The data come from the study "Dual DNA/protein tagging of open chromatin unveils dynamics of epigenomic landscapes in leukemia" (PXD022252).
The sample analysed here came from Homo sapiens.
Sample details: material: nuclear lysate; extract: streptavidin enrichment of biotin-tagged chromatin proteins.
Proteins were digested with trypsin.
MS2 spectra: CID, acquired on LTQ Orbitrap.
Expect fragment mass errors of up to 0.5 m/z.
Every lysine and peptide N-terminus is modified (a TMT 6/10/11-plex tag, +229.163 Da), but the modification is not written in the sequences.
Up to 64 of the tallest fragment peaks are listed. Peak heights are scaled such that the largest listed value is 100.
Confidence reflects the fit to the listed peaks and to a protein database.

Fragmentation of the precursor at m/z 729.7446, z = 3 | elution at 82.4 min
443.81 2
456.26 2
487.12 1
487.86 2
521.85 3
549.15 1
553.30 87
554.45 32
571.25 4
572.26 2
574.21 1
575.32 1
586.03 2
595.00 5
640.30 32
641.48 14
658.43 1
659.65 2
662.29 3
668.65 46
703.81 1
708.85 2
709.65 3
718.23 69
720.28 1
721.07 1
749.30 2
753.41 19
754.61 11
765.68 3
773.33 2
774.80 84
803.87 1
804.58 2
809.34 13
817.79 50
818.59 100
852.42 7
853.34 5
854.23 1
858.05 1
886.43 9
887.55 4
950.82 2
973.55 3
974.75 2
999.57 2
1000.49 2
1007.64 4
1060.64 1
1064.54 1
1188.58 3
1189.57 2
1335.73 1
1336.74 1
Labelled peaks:
ion	m/z
y5+	553.30
y5+ M+1	554.45
b3+	571.25
b3+ M+1	572.26
b9++	595.00
y6+	640.30
y6+ M+1	641.48
b10++	668.65
b11++	718.23
y7+	753.41
b12++	774.80
y15++ or b13-H2O++	809.34
b13++	817.79
y8+	852.42
y8+ M+1	853.34
b6+	886.43
b6+ M+1	887.55
b7+	973.55
y9+	999.57
y9+ M+1	1000.49
b9+	1188.58
b9+ M+1	1189.57
Possible sequences: {"ELVSDLSSQFVISPPALR": "very high"}
Share of listed intensity explained: 75%
Bonds covered: 8 of 17
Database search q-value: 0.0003
Protein's organism: Homo sapiens
Observed mass: 2186.212 Da
Order taken from the database: E1-V3, S4-L6, S8-Q9, P14-R18